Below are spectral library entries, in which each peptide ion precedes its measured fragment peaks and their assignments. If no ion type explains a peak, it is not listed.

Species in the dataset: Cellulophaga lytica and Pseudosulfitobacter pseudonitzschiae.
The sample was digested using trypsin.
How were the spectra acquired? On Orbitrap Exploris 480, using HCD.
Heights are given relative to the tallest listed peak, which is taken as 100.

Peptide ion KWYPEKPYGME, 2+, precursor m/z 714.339
159.092 [15%] = W immonium
298.155 [31%] = b2-NH3
315.180 [13%] = b2
355.198 [22%] = internal PEK
450.249 [10%] = a3
460.236 [9%] = b3-H2O
478.244 [33%] = b3
518.261 [12%] = internal YPEK
596.239 [54%] = y5
705.332 [11%] = p-H2O++
724.332 [15%] = y6
950.429 [100%] = y8
1113.493 [66%] = y9
1299.569 [16%] = y10
Confidence in the match: confident, 99%

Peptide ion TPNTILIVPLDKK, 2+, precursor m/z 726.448
129.102 [40%] = y1-H2O
147.113 [15%] = y1
171.113 [17%] = a2
199.108 [19%] = b2
212.103 [24%] = internal PN
275.208 [28%] = y2
313.151 [16%] = b3
396.188 [19%] = b4-H2O
414.198 [36%] = b4
454.267 [22%] = internal PLDK
499.292 [14%] = a5
509.274 [25%] = b5-H2O
527.284 [29%] = b5
600.373 [96%] = y5
640.369 [21%] = b6
675.925 [22%] = y12++
699.443 [39%] = y6
753.452 [17%] = b7
812.526 [49%] = y7
925.613 [100%] = y8
1038.699 [35%] = y9
1139.751 [19%] = y10
1253.784 [20%] = y11
Confidence in the match: confident, 99%

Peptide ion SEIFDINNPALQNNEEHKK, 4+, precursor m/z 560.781
120.081 [39%] = F immonium
129.102 [21%] = y1-H2O
147.113 [17%] = y1
169.097 [10%] = internal PA
189.087 [45%] = a2
212.103 [10%] = internal NP
217.081 [52%] = b2
263.102 [9%] = internal FD
330.166 [15%] = b3
376.187 [17%] = internal IFD
436.562 [18%] = y11+++
505.237 [9%] = y8-NH3++
570.298 [21%] = y9++
592.263 [15%] = b5
605.813 [15%] = y10++
645.826 [11%] = y11-NH3++
654.339 [100%] = y11++
711.366 [9%] = y12++
768.385 [10%] = y13++
784.407 [11%] = y6
898.441 [17%] = y7
1026.499 [13%] = y8
1139.570 [10%] = y9
Confidence in the match: confident, 99%